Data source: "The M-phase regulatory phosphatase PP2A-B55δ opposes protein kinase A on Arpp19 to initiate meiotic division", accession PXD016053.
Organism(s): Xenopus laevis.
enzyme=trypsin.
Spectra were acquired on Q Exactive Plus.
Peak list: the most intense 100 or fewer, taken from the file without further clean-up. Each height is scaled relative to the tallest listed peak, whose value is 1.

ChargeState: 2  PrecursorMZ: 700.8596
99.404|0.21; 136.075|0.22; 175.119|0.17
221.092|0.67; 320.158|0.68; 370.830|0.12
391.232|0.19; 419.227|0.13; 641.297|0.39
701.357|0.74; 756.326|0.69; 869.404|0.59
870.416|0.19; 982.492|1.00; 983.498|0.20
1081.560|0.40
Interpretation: YGVVILDEAHER
Chance of being right: 0.99
Close rivals: -
PTMs: none
Chemical formula: C62H97N17O20
Monoisotopic mass: 1399.7096 Da
Error: -3.5 ppm
Backbone bonds with an ion: 7 of 11
Order taken from the database: Y1-G2, E8-E11
Labelled peaks: 175.12 y1; 641.30 y5; 756.33 y6; 869.40 y7; 982.49 y8; 1081.56 y9; 221.09 b2; 320.16 b3; 419.23 b4; 391.23 a4; 136.08 imm. Y; 983.50 y8 isotope